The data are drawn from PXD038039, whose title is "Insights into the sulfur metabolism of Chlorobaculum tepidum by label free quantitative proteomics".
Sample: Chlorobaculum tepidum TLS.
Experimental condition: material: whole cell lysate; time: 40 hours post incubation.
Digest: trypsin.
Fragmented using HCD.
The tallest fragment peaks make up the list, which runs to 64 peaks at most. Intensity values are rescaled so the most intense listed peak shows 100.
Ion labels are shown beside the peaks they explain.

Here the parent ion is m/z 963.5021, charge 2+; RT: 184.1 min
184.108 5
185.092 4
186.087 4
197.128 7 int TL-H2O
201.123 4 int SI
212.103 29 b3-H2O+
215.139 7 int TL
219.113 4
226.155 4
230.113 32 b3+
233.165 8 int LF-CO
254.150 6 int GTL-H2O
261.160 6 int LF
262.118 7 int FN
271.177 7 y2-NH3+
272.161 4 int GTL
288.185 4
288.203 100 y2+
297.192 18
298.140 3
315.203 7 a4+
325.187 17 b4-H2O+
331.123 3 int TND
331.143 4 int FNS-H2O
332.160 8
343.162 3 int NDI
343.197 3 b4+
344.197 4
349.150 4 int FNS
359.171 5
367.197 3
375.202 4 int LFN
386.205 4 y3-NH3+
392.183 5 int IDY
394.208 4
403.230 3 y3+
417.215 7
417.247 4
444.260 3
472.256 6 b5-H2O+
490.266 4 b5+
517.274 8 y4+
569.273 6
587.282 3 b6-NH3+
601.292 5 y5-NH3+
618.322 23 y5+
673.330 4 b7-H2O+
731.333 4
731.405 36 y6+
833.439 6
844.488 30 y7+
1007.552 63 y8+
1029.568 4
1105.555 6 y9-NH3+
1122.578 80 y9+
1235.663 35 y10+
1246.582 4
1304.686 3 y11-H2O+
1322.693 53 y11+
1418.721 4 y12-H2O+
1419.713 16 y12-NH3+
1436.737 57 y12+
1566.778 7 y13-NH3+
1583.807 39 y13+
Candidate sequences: {"AGTLFNSIDYIITNDIR": "secure, 99%"}
Formula: C86H136N22O28; Monoisotopic mass: 1924.9894 Da; Explained intensity: 87%; Protein: Glucose-1-phosphate thymidylyltransferase, putative (CT0727, Q8KEG2); Location: 170-186; Species: Chlorobaculum tepidum; Precursor neutral mass: 1924.990 Da